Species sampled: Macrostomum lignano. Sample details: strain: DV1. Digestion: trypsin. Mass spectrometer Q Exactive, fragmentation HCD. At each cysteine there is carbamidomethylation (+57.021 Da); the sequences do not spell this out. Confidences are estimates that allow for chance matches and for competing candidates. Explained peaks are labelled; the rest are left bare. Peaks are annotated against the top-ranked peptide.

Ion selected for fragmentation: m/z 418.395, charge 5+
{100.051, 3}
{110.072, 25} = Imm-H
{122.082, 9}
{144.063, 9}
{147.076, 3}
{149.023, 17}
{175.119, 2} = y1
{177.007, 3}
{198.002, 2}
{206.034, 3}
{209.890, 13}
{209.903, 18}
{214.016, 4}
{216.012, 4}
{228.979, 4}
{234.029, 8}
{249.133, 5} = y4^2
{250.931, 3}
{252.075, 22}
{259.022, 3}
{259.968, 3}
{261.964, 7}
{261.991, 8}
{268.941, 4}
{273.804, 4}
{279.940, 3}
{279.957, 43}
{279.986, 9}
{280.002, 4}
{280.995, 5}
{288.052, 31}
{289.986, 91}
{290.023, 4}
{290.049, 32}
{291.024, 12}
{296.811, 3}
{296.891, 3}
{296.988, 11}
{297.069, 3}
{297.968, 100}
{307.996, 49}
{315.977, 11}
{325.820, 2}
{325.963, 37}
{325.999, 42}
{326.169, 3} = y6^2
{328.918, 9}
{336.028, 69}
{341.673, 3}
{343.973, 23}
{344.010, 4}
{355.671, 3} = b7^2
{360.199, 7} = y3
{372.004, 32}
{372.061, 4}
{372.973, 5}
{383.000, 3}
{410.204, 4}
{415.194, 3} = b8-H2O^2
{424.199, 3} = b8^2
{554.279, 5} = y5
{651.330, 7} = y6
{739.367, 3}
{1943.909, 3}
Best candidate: HSSGRGQHSSGSGQSPGHGQR
Conf.: strong
Modifications: none
Theoretical neutral mass: 2086.9390 Da
Intensity explained: 7%
Cleavages seen: 7 of 20
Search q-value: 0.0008
Source protein: Hornerin (HRNR, Q86YZ3)
Residues: 409-429
Precursor neutral mass: 2086.939 Da